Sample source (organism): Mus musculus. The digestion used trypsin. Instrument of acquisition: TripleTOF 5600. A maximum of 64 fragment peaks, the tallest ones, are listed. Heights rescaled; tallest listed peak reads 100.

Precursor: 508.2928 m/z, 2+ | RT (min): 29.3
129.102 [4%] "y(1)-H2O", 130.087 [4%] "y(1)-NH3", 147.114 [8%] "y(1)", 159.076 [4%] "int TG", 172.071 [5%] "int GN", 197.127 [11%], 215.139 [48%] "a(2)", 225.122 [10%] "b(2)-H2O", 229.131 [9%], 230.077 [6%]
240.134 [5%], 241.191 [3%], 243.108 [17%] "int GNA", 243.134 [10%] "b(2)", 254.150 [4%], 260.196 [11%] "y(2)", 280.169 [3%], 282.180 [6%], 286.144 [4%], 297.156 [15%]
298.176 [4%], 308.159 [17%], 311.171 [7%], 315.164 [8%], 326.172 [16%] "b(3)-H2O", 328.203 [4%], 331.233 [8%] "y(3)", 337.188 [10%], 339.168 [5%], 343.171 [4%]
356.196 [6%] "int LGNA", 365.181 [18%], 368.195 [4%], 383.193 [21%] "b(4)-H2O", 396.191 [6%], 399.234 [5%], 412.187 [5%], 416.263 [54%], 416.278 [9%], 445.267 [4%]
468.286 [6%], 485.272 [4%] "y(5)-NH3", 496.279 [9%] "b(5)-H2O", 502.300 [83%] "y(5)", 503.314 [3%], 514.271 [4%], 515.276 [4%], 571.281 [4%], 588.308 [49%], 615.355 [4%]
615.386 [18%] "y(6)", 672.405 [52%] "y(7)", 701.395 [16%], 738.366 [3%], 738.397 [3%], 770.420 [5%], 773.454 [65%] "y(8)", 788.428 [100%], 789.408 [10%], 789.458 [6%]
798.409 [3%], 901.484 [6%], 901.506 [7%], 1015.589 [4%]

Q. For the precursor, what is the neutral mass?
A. 1014.571 Da, where the mass equals 2 times (m/z − 1.00728).

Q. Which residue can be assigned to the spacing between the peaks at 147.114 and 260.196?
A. A residue mass of 113.084, that of leucine or isoleucine (L/I), matches the observed gap of 113.082.

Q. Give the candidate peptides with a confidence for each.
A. ELTGLGNALK
Reliability: 99%

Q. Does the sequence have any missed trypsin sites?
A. None present.